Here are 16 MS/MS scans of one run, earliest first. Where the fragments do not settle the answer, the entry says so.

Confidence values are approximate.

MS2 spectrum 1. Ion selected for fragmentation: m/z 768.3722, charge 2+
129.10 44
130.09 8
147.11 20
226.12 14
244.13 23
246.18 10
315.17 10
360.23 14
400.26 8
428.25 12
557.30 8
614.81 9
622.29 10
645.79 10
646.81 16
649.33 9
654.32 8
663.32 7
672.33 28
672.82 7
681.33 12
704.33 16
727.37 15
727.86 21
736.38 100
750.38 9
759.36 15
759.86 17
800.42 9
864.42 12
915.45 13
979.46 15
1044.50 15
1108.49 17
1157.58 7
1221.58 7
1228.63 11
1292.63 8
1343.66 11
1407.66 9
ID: KDALEDNKM(+15.99)DNVK
Probability: 99%
Monoisotopic mass: 1534.7297 Da | Precursor error: +0.1 ppm
Peaks accounted for: y1-H2O 129.10, y1-NH3 130.09, y1 147.11, b2-H2O 226.12, b2 244.13, y2 246.18, b3 315.17, y3 360.23, a4 400.26, b4 428.25, b5 557.30, y11-CH4SO++ 614.81, y5 622.29, b11++ 645.79, y11++ 646.81, b6-H2O 654.32, b6 672.33, y12++ 704.33, prec-CH4SO++ 736.38, y6 750.38, prec-H2O++ 759.36, prec-NH3++ 759.86, y7 864.42, y8-CH4SO 915.45, y8 979.46, y9-CH4SO 1044.50, y9 1108.49, y10-CH4SO 1157.58, y10 1221.58, y11-CH4SO 1228.63, y11 1292.63, y12-CH4SO 1343.66, y12 1407.66

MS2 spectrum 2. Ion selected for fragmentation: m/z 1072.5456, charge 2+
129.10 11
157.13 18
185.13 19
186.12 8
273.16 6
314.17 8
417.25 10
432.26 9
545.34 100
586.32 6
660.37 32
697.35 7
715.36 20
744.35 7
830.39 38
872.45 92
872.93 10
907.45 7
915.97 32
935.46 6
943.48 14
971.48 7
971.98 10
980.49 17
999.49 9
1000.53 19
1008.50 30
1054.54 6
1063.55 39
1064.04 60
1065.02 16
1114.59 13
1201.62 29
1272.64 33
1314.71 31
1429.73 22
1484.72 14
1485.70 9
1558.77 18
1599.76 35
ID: AIESGKEDLSNKPDDIREK
Probability: 99%
Monoisotopic mass: 2143.0757 Da | Precursor error: +0.4 ppm
Peaks accounted for: y1-H2O 129.10, a2 157.13, b2 185.13, internal-GK 186.12, internal-SGK 273.16, b3 314.17, y3 432.26, y4 545.34, b6 586.32, y5 660.37, b7-H2O 697.35, b7 715.36, b8 830.39, y7 872.45, y16-NH3++ 907.45, y16++ 915.97, b9 943.48, y17-H2O++ 971.48, y17-H2O++ isotope 971.98, y17++ 980.49, b18++ 999.49, prec-H2O++ 1063.55, prec-NH3++ 1064.04, y9 1114.59, y10 1201.62, b12 1272.64, y11 1314.71, y12 1429.73, b14 1484.72, y13 1558.77, b15 1599.76

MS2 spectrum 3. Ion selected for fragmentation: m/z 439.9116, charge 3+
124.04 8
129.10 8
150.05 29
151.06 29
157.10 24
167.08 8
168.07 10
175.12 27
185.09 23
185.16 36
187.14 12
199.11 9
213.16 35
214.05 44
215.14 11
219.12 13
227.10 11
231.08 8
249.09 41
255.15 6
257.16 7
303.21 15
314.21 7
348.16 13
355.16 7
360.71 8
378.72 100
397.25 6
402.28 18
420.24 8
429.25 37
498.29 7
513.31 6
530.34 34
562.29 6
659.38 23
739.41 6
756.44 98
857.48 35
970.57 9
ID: TM(+15.99)VLTPEQVKR
Probability: 99%
Monoisotopic mass: 1316.7122 Da | Precursor error: +0.6 ppm
Peaks accounted for: y1 175.12, b2-CH4SO 185.09, internal-VL-CO 185.16, internal-LT-CO 187.14, internal-TP 199.11, internal-VL 213.16, internal-LT 215.14, internal-PE 227.10, b2-H2O 231.08, b2 249.09, y4-NH3++ 257.16, y2 303.21, internal-VLT 314.21, b3 348.16, internal-PEQ 355.16, y6++ 378.72, b4-CH4SO 397.25, y3 402.28, y7-H2O++ 420.24, y7++ 429.25, b5-CH4SO 498.29, y4-NH3 513.31, y4 530.34, b5 562.29, y5 659.38, y6-NH3 739.41, y6 756.44, y7 857.48, y8 970.57

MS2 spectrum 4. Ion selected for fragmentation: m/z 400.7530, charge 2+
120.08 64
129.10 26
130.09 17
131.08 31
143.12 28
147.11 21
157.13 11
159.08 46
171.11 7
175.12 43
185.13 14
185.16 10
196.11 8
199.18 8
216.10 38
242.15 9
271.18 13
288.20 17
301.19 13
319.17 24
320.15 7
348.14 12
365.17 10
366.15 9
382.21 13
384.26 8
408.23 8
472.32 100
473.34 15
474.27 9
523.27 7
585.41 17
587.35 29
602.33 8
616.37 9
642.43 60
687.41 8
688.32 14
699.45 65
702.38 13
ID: TGGIALIR
Probability: 95%
Monoisotopic mass: 799.4916 Da | Precursor error: -0.2 ppm
Peaks accounted for: a2 131.08, internal-GI-CO 143.12, internal-IA-CO 157.13, b2 159.08, internal-GI 171.11, y1 175.12, internal-IA 185.13, b3 216.10, internal-GIA 242.15, y2-NH3 271.18, y2 288.20, b5-H2O 382.21, y3-NH3 384.26, y4 472.32, y5 585.41, y6 642.43, y7 699.45

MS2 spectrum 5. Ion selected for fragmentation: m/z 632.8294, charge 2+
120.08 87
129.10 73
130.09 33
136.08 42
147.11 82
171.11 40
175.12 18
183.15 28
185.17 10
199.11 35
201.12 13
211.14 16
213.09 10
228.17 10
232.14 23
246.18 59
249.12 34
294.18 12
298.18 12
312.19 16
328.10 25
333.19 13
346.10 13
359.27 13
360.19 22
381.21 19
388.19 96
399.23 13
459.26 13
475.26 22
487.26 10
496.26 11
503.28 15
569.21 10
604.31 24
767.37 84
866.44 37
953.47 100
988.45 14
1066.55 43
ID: TPLSVYEATAGR
Probability: 99%
Monoisotopic mass: 1263.6459 Da | Precursor error: -1.3 ppm
Peaks accounted for: Y immonium 136.08, a2 171.11, y1 175.12, internal-PL-CO 183.15, b2 199.11, internal-LS 201.12, internal-PL 211.14, y2 232.14, b3-H2O 294.18, internal-PLS 298.18, b3 312.19, b4-H2O 381.21, b4 399.23, y5 475.26, y6 604.31, y7 767.37, y8 866.44, y9 953.47, y10 1066.55

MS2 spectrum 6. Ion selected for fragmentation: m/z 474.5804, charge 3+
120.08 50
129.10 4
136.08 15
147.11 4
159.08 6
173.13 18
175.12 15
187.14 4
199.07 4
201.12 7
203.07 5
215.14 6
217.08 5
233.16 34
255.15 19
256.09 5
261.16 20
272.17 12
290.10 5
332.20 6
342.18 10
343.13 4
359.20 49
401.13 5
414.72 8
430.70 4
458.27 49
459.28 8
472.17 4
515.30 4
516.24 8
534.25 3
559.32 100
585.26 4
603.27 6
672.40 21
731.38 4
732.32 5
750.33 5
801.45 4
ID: FLASDSEITVSPR
Probability: 99%
Monoisotopic mass: 1420.7198 Da | Precursor error: -0.3 ppm
Peaks accounted for: F immonium 120.08, internal-AS 159.08, internal-TV-CO 173.13, y1 175.12, internal-IT-CO 187.14, internal-SE-H2O 199.07, internal-TV 201.12, internal-SD 203.07, internal-IT 215.14, internal-SE 217.08, a2 233.16, y2-NH3 255.15, b2 261.16, y2 272.17, internal-SDS 290.10, b3 332.20, y3-NH3 342.18, y3 359.20, y4 458.27, b5-H2O 516.24, b5 534.25, y5 559.32, y6 672.40, b7-H2O 732.32, b7 750.33, y7 801.45

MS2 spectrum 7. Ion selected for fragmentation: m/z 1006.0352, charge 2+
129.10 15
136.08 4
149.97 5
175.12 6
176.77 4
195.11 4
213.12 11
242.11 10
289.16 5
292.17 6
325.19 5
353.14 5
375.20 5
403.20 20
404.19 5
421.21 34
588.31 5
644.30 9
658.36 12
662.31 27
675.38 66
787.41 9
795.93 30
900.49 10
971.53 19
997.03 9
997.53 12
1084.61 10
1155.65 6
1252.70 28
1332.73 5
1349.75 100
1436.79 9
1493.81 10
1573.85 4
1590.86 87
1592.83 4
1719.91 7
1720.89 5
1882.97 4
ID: KYEPGSPPALALEQQINR
Probability: 99%
Monoisotopic mass: 2010.0534 Da | Precursor error: +1.2 ppm
Peaks accounted for: Y immonium 136.08, y1 175.12, internal-PP 195.11, internal-PGS 242.11, y2 289.16, b2 292.17, b3-H2O 403.20, b3 421.21, b6-H2O 644.30, y5 658.36, b6 662.31, y12++ 675.38, y6 787.41, y15++ 795.93, y7 900.49, y8 971.53, prec-H2O++ 997.03, prec-NH3++ 997.53, y9 1084.61, y10 1155.65, y11 1252.70, y12-NH3 1332.73, y12 1349.75, y13 1436.79, y14 1493.81, y15-NH3 1573.85, y15 1590.86, y16 1719.91, y17 1882.97

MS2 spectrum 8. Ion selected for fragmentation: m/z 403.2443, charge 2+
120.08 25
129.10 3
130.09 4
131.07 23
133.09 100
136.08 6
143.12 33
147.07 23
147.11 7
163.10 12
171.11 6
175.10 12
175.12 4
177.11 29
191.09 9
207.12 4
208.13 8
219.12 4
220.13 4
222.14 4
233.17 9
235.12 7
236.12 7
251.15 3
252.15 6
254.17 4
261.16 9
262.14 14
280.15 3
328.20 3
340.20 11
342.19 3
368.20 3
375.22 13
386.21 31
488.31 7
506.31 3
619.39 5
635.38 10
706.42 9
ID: GLFIIDK
Probability: 90%
Monoisotopic mass: 804.4745 Da | Precursor error: -0.6 ppm
Peaks accounted for: F immonium 120.08, y1-H2O 129.10, y1-NH3 130.09, a2 143.12, y1 147.11, b2 171.11, y2 262.14, y3 375.22, y4 488.31, y5 635.38

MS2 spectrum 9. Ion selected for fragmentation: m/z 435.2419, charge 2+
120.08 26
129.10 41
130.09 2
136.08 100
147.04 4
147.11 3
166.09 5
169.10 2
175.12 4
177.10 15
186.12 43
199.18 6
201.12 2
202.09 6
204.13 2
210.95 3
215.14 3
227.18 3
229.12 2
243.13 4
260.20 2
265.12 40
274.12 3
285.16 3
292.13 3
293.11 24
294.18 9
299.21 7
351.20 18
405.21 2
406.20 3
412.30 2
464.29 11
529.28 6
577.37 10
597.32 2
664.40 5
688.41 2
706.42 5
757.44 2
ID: YELLGKF
Probability: 95%
Monoisotopic mass: 868.4695 Da | Precursor error: -0.2 ppm
Peaks accounted for: F immonium 120.08, Y immonium 136.08, y1 166.09, internal-GK 186.12, internal-LL-CO 199.18, internal-EL-CO 215.14, internal-LL 227.18, internal-EL 243.13, a2 265.12, b2 293.11, y2 294.18, internal-LGK 299.21, y3 351.20, b3 406.20, y4 464.29, y5 577.37, y6-H2O 688.41, y6 706.42

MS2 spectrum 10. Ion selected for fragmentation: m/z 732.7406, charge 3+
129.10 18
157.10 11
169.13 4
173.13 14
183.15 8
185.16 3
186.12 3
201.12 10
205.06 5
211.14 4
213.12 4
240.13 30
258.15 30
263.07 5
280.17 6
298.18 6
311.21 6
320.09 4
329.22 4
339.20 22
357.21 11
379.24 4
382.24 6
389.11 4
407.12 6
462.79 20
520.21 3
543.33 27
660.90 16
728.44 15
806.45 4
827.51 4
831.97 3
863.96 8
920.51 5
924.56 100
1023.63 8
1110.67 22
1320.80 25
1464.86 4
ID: GVTVIDM(+15.99)GSPISVPVGKPTLGR
Probability: 99%
Monoisotopic mass: 2195.1984 Da | Precursor error: +0.7 ppm
Peaks accounted for: a2 129.10, b2 157.10, internal-VT-CO 173.13, internal-PI-CO 183.15, internal-GK 186.12, internal-VT 201.12, internal-M(+15.99)G 205.06, internal-PI 211.14, b3-H2O 240.13, b3 258.15, internal-DM(+15.99) 263.07, internal-SPI-H2O 280.17, internal-SPI 298.18, internal-DM(+15.99)G 320.09, a4 329.22, b4-H2O 339.20, b4 357.21, internal-PVGK 382.24, internal-DM(+15.99)GS 407.12, y9++ 462.79, y5 543.33, y13++ 660.90, y7 728.44, y16++ 806.45, y8 827.51, y17-CH4SO++ 831.97, y17++ 863.96, y18++ 920.51, y9 924.56, y10 1023.63, y11 1110.67, y13 1320.80, y15 1464.86

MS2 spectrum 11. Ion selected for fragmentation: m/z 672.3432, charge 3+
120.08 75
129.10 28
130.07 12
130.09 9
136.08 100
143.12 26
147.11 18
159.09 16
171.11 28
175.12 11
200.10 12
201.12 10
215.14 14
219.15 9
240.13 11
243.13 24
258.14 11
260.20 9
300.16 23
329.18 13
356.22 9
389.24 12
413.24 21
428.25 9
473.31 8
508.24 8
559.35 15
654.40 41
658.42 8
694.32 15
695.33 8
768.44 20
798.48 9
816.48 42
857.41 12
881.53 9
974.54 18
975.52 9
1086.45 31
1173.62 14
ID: KESYWYNDIGTVAVIEK
Probability: 99%
Monoisotopic mass: 2014.0048 Da | Precursor error: +1.5 ppm
Peaks accounted for: y1-H2O 129.10, y1-NH3 130.09, Y immonium 136.08, y1 147.11, W immonium 159.09, b2-H2O 240.13, b2 258.14, internal-GTVA 329.18, y3 389.24, internal-AVIE 413.24, b4 508.24, y5 559.35, y6 658.42, b5 694.32, y8-H2O 798.48, y8 816.48, b8 1086.45

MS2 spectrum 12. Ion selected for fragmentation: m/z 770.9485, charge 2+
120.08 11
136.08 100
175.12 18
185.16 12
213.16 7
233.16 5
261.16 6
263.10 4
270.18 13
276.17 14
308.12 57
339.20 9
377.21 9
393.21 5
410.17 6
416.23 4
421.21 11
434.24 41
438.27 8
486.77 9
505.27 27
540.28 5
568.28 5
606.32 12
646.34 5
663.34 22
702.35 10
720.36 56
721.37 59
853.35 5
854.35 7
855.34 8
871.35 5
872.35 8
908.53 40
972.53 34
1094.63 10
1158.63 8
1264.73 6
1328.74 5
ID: no confident match

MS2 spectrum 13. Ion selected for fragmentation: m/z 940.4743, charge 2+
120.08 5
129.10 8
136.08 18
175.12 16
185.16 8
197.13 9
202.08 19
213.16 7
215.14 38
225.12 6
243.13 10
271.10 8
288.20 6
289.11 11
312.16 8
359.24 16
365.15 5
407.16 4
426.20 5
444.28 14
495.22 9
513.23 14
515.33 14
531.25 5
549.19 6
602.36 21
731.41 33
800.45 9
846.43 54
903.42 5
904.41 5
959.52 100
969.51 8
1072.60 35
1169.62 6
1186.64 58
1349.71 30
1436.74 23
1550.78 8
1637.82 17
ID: EISNSYNILDESGVALR
Probability: 99%
Monoisotopic mass: 1878.9323 Da | Precursor error: +0.9 ppm
Peaks accounted for: Y immonium 136.08, y1 175.12, internal-SN 202.08, a2 215.14, b2-H2O 225.12, b2 243.13, internal-SNS-H2O 271.10, y2 288.20, internal-SNS 289.11, b3-H2O 312.16, y3 359.24, internal-NSY 365.15, b4-H2O 426.20, b5-H2O 513.23, y5 515.33, y6 602.36, y7 731.41, y8 846.43, b8-H2O 903.42, b8-NH3 904.41, y9 959.52, y10 1072.60, y11-NH3 1169.62, y11 1186.64, y12 1349.71, y13 1436.74, y14 1550.78, y15 1637.82

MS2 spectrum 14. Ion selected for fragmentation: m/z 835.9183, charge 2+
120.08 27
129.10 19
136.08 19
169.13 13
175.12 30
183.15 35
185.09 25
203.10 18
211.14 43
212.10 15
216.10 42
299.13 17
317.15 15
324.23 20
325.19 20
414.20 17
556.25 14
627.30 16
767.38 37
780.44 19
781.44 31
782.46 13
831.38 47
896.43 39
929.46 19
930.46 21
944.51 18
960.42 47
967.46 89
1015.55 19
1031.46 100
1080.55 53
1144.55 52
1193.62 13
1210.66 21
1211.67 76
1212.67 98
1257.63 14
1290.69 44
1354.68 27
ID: TTNPLLAEGFAFM(+15.99)SR
Probability: 99%
Monoisotopic mass: 1669.8134 Da | Precursor error: +5.2 ppm
Peaks accounted for: F immonium 120.08, y1 175.12, b2-H2O 185.09, b2 203.10, b3-H2O 299.13, b3 317.15, internal-PLL 324.23, internal-NPL 325.19, b4 414.20, y4 556.25, y5 627.30, y7-CH4SO 767.38, y7 831.38, y8-CH4SO 896.43, y8 960.42, y9-CH4SO 967.46, y9 1031.46, y10-CH4SO 1080.55, y10 1144.55, y11 1257.63, y12-CH4SO 1290.69, y12 1354.68

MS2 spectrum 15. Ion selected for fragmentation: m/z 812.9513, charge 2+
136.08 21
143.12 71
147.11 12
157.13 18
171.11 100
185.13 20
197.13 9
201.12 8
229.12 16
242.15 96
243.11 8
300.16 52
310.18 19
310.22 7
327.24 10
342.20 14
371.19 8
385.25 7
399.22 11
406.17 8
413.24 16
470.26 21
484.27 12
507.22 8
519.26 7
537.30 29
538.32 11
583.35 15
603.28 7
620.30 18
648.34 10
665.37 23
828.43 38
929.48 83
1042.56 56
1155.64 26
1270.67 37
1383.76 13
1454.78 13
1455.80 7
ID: AVALDLLTYQNLYK
Probability: 99%
Monoisotopic mass: 1623.8872 Da | Precursor error: +0.5 ppm
Peaks accounted for: Y immonium 136.08, a2 143.12, y1 147.11, internal-AL-CO 157.13, b2 171.11, internal-AL 185.13, internal-LD-CO 201.12, internal-LD 229.12, b3 242.15, internal-QN 243.11, internal-ALD 300.16, y2 310.18, internal-LDL 342.20, internal-VALD 399.22, internal-YQN 406.17, internal-ALDL 413.24, b5 470.26, internal-TYQN 507.22, internal-YQNL 519.26, y4 537.30, b6 583.35, y5 665.37, y6 828.43, y7 929.48, y8 1042.56, y9 1155.64, y10 1270.67, y11 1383.76

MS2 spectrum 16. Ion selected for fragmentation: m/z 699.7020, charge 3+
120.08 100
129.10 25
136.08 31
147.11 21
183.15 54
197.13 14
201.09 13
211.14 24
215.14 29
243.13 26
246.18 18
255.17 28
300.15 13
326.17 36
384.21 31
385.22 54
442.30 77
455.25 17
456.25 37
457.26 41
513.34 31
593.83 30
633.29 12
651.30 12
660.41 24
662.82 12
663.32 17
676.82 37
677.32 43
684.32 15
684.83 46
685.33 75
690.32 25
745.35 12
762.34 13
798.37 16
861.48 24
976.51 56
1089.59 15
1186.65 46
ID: LEGSTYFLPIDSNFAPVVK
Probability: 99%
Monoisotopic mass: 2096.0830 Da | Precursor error: +0.6 ppm
Peaks accounted for: F immonium 120.08, y1-H2O 129.10, Y immonium 136.08, y1 147.11, internal-LP-CO 183.15, internal-PV 197.13, internal-LP 211.14, a2 215.14, b2 243.13, y2 246.18, b3 300.15, internal-PID 326.17, y4 442.30, y5 513.34, y11++ 593.83, b6-H2O 633.29, b6 651.30, y6 660.41, b7 798.37, y8 861.48, y9 976.51, y10 1089.59, y11 1186.65

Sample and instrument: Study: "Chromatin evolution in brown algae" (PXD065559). The study surveys histone post-translational modifications across brown algae and an outgroup to trace chromatin evolution. Histones from fertile gametophytes of several species were profiled by mass spectrometry to identify modifications, alongside ChIP-seq and RNA-seq. Enzyme used for proteolysis: trypsin. Dissociation method: HCD.